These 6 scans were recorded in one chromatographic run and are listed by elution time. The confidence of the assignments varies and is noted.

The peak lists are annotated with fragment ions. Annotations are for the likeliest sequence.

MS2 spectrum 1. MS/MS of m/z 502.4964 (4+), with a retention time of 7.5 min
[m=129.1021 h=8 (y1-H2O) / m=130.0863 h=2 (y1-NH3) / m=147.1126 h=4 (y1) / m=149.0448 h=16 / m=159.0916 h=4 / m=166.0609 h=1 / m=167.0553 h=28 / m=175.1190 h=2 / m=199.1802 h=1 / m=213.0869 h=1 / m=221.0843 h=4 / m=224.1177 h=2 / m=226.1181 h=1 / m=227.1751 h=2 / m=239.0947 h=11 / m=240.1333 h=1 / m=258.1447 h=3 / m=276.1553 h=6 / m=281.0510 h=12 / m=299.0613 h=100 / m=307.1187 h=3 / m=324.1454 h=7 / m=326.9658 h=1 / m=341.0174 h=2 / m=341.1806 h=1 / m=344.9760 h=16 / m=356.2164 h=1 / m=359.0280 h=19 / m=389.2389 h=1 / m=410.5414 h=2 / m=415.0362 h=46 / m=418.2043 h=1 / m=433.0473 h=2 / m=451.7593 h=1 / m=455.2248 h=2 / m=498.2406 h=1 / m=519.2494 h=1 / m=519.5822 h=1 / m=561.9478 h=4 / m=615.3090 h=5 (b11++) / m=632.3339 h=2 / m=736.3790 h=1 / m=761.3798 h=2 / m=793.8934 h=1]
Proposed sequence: DVQMLQDAISKMDPTDAK selected as M+1
How sure: outside chance
Other contenders: FFKLSEM[+15.9949]EAYLENIEK (outside chance)

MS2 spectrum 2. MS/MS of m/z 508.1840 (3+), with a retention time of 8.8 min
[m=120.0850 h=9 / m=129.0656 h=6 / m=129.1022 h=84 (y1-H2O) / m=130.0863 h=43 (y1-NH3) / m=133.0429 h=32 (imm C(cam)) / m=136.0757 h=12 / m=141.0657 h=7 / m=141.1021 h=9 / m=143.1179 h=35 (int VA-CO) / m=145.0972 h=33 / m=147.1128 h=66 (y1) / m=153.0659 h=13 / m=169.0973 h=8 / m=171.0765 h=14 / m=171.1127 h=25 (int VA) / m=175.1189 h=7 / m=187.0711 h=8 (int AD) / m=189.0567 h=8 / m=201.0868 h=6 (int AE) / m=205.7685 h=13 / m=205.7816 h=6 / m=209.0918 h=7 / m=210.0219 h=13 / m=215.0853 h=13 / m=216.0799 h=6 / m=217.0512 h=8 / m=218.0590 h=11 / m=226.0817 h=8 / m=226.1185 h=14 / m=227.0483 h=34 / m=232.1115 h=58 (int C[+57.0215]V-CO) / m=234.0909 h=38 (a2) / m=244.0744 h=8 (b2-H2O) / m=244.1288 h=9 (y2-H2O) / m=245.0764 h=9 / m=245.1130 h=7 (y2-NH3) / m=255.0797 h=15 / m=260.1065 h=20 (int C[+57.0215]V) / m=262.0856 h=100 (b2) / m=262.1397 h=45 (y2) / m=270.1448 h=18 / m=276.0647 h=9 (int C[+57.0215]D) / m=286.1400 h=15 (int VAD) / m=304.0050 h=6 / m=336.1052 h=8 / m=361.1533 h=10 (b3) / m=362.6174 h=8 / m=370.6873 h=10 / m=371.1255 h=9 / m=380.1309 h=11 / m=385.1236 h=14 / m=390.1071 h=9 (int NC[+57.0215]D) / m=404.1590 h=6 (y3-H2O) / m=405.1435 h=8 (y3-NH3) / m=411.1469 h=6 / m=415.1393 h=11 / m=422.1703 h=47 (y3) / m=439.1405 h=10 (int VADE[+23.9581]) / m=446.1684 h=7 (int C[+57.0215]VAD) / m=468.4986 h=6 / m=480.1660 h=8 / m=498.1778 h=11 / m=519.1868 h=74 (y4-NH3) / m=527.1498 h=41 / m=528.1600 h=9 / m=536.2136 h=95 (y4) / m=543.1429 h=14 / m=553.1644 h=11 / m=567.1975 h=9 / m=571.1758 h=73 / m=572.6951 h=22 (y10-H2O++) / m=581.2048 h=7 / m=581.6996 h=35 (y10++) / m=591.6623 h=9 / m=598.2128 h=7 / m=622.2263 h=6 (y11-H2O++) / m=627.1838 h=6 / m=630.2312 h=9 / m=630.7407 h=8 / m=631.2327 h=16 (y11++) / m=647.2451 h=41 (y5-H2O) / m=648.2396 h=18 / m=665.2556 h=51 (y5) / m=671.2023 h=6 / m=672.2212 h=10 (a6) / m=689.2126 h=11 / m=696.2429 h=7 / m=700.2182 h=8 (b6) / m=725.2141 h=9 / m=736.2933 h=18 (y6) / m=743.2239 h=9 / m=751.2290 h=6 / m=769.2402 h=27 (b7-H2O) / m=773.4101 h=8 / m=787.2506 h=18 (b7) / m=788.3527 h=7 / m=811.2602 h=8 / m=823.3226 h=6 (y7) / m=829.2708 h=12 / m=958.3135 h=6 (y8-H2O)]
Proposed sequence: TC[+57.0215]VADESAENC[+57.0215]DK, carrying an aluminium ion in place of three protons (+23.958 Da) at an undetermined site
How sure: probable
Other contenders: none close

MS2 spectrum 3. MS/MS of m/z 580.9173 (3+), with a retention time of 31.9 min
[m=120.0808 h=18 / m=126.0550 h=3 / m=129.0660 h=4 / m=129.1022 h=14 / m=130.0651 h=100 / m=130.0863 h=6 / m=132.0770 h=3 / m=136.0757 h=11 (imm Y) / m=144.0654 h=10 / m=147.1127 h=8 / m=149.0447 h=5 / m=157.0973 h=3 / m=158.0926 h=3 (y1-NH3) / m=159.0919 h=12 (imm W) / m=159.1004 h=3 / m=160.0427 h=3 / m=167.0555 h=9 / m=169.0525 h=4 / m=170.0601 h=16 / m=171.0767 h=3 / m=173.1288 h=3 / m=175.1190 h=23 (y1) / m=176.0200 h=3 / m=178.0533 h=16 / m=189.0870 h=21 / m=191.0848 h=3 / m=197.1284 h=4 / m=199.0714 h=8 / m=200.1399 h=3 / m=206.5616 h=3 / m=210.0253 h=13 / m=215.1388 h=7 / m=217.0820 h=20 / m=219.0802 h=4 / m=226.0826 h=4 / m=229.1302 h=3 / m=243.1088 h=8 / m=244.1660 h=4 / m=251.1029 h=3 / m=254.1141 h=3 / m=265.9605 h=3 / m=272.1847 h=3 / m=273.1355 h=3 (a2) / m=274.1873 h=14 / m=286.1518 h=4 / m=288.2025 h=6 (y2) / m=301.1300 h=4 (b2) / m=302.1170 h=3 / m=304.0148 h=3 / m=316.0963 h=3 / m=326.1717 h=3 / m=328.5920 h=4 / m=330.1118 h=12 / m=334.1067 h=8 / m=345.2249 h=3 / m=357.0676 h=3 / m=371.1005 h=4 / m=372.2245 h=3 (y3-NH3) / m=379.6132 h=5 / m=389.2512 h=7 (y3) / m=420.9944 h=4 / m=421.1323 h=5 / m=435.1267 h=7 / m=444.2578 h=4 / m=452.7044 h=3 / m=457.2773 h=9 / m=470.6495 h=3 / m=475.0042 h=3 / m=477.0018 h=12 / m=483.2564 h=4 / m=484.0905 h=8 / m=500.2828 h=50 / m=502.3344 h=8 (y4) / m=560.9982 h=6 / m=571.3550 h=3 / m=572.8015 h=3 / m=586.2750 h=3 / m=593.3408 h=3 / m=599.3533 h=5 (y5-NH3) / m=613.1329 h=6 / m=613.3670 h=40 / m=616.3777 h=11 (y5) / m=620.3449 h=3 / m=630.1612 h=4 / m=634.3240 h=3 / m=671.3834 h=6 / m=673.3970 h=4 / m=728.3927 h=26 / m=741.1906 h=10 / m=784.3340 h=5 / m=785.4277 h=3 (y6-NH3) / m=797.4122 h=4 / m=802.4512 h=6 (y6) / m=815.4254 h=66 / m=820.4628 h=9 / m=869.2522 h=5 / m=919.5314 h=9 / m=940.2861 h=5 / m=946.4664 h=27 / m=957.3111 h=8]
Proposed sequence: HYEEQQAWNITLR and an iron(III) ion in place of three protons (+52.911 Da), position not fixed by the fragments
How sure: uncertain
Other contenders: none close

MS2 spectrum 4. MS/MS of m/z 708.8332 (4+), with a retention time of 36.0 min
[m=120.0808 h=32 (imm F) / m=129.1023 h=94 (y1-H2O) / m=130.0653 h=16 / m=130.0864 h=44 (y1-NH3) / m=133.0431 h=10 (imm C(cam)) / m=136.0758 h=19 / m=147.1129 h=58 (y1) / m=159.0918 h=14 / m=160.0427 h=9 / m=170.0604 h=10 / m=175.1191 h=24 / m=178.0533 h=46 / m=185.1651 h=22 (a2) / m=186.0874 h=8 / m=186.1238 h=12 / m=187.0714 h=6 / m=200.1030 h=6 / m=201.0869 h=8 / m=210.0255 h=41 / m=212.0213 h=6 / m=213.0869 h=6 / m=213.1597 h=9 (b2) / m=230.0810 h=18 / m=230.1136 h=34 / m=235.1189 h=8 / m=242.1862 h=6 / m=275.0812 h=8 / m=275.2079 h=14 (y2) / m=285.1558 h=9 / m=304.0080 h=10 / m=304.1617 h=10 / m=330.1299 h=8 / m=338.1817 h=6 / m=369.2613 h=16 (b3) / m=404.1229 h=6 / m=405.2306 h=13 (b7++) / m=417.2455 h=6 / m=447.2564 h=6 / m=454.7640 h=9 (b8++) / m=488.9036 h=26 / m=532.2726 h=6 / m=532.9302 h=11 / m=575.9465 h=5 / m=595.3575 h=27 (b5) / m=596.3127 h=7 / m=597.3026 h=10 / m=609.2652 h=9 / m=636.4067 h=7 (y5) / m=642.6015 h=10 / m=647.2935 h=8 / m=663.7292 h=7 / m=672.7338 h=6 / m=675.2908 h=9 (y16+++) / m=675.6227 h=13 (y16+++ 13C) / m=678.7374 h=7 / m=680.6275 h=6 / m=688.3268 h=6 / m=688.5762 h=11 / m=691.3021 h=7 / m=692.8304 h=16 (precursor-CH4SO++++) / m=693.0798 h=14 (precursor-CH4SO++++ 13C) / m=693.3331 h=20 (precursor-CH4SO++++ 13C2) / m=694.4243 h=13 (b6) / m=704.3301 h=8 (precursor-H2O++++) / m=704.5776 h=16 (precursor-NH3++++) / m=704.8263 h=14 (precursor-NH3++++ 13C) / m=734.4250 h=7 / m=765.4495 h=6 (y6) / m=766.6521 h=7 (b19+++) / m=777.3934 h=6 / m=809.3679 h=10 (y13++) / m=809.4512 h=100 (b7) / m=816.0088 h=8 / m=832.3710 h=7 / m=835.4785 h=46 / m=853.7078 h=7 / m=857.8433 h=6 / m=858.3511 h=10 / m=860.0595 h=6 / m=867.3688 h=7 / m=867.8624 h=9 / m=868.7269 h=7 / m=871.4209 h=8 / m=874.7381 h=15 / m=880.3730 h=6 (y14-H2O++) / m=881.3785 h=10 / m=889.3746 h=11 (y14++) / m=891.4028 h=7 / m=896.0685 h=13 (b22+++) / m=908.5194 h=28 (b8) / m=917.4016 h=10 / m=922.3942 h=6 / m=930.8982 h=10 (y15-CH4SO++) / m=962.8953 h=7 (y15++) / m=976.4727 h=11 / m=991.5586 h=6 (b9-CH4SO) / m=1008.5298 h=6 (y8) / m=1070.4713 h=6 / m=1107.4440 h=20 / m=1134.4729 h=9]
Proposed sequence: LVRPEVDVM[+15.9949]C[+57.0215]TAFHDNEETFLKK, carrying a calcium ion in place of two protons (+37.947 Da) at an undetermined site
How sure: probable
Other contenders: none close

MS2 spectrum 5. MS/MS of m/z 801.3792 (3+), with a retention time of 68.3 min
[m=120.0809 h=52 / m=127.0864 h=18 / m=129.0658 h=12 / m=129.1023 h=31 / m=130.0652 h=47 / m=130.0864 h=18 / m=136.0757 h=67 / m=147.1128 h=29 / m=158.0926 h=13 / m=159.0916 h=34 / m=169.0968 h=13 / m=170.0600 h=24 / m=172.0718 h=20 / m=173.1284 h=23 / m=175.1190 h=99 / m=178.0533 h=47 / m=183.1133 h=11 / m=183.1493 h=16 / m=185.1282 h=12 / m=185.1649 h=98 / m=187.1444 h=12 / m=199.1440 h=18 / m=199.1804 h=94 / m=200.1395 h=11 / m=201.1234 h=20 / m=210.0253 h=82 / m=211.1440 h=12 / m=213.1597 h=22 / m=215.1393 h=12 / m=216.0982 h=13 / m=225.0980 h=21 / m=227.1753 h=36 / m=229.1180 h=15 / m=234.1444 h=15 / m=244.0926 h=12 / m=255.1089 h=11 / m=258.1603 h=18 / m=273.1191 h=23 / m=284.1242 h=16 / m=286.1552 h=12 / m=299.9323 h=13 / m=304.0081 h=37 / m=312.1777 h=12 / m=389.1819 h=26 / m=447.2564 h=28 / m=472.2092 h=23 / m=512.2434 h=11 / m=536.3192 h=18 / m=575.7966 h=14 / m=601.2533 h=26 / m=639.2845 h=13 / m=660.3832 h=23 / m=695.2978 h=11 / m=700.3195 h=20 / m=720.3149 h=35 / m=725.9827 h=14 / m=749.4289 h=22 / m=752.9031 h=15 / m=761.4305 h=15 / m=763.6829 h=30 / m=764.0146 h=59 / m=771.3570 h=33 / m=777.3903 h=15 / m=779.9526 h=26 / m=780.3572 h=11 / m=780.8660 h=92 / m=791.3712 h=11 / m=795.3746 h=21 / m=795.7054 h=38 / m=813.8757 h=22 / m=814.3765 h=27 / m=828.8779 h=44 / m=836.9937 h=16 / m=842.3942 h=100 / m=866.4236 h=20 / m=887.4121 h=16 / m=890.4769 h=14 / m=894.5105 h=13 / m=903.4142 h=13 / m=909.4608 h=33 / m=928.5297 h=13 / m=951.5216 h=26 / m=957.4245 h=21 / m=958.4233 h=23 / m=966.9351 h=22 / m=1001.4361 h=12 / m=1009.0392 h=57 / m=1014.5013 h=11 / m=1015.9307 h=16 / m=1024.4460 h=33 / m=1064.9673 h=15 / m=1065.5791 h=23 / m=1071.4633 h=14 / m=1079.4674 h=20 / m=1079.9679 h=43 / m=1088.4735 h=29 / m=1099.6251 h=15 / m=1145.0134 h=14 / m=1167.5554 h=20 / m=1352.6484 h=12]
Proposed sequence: not identified

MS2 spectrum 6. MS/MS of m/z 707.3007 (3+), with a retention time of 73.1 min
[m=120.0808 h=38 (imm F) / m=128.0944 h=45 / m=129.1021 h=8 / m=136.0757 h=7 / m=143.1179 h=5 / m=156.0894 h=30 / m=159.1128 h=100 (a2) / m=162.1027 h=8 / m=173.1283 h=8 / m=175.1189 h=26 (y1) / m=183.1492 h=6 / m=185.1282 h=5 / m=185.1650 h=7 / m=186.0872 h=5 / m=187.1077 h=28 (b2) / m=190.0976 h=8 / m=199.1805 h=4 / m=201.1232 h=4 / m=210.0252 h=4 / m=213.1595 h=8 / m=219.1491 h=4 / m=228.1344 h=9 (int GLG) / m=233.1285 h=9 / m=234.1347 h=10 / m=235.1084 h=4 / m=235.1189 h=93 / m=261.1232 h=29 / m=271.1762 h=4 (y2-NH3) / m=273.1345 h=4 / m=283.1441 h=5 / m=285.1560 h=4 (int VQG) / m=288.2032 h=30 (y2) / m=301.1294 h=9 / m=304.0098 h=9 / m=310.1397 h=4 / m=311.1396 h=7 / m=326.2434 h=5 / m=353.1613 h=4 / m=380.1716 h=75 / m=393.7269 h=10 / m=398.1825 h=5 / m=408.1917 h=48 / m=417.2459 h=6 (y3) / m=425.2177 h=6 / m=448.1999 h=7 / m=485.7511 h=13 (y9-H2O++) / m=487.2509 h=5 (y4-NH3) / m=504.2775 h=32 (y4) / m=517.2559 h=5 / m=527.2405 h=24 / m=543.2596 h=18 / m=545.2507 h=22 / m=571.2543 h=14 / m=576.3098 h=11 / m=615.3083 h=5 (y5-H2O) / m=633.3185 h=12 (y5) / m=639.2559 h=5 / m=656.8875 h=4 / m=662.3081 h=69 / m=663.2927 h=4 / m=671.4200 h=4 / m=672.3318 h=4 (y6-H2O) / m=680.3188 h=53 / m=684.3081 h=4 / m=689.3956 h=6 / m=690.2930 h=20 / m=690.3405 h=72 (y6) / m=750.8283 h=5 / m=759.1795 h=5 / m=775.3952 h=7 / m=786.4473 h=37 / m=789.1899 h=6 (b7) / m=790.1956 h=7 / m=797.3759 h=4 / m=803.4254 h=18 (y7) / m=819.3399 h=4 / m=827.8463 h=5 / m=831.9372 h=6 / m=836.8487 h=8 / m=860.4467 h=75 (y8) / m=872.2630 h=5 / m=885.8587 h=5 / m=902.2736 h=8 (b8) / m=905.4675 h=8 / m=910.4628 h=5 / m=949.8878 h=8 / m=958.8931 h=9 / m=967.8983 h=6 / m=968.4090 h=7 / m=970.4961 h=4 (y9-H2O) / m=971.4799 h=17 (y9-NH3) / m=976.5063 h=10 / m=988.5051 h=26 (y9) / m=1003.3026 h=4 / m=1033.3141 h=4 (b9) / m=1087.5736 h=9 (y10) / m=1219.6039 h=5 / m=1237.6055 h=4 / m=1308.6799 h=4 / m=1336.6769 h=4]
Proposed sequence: SVFDGDDLMVQGLGESELR plus an iron(III) ion in place of three protons (+52.911 Da), site not determined
How sure: probable
Other contenders: none close

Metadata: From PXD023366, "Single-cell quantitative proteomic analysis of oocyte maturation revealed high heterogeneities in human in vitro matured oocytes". Taxonomy: Homo sapiens. The sample: material: oocyte (single cell); time: metaphase II; treatment: in vitro maturation. Protease for the digest: trypsin. Note that the data were acquired on Q Exactive HF with HCD fragmentation.